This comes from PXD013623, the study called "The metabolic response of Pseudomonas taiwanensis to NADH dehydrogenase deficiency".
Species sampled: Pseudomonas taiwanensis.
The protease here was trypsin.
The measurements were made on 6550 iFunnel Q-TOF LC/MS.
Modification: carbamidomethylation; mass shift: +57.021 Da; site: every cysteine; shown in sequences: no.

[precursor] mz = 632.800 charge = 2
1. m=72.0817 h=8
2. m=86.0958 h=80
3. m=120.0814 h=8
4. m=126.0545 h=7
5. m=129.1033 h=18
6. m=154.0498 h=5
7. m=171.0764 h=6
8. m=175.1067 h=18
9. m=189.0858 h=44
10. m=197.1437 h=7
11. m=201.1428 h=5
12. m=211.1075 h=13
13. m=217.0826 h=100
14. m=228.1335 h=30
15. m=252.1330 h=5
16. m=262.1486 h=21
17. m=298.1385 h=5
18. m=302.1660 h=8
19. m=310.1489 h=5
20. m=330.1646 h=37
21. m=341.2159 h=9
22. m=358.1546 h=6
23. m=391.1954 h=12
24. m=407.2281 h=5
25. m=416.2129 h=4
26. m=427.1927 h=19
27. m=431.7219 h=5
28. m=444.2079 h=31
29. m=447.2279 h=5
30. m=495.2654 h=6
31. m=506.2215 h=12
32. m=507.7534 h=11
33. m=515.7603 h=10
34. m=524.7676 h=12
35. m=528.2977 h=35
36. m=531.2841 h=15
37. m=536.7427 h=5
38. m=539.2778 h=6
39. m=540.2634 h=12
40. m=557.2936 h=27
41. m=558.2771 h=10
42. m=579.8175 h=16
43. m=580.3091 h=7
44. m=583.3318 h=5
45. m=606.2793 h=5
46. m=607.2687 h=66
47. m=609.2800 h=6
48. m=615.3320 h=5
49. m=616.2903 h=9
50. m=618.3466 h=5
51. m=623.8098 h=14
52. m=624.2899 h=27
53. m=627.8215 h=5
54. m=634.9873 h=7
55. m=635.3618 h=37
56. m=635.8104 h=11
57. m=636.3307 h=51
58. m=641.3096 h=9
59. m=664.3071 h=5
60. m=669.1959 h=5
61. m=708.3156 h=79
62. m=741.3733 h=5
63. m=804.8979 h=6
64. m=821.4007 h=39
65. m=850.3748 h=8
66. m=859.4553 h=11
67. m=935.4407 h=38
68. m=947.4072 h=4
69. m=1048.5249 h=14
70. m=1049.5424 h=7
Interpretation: SELNLTTDESR (0.99)
PTMs: none
Explained intensity: 61%
Backbone bonds with an ion: 8 of 10
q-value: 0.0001
Source protein: Peptidyl-prolyl cis-trans isomerase (HU747_13070, A0ABR6V814)
Location: 2-12
Protein's organism: Pseudomonas taiwanensis
Neutral mass: 1263.585 Da
Fragment assignments: y2 at 262.1486, y3 at 391.1954, y4 at 506.2215, y5 at 607.2687, y6 at 708.3156, y7 at 821.4007, y8 at 935.4407, y9 at 1048.5249, y9 2+ at 524.7676, b2 at 217.0826, b3 at 330.1646, b4 at 444.2079, b5 at 557.2936, y9-H2O 2+ at 515.7603, b5-H2O at 539.2778, b5-NH3 at 540.2634, b6-NH3 at 641.3096, b7-H2O at 741.3733, a2 at 189.0858, a3 at 302.1660, a4 at 416.2129, precursor-NH3 2+ at 624.2899, internal LN at 228.1335, internal LNL at 341.2159, imm L/I at 86.0958